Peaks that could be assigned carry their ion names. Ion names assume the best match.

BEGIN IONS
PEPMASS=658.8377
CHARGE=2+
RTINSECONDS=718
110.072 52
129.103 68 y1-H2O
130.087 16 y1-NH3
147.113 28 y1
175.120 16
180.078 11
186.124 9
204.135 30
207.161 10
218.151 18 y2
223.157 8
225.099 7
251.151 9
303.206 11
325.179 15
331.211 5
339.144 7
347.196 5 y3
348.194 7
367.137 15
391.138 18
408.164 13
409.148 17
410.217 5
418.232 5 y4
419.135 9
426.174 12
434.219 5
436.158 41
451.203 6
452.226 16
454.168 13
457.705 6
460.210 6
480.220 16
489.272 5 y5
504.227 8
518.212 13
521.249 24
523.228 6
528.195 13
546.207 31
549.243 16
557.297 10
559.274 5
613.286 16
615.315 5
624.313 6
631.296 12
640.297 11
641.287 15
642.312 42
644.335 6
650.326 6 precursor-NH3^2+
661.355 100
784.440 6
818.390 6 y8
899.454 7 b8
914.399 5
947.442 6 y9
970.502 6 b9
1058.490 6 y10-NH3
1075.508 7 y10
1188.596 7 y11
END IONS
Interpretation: KLQEEEAAAEAK
Assignment confidence: good
Mods: none; Molecular formula: C55H93N15O22; Theoretical neutral mass: 1315.6620 Da; Error: -0.8 ppm; Matched intensity: 21%; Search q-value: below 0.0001; Observed mass: 1315.661 Da; Residues whose order the peaks leave open: E5-A7

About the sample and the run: The sample was digested using trypsin. MS/MS fragmentation: HCD.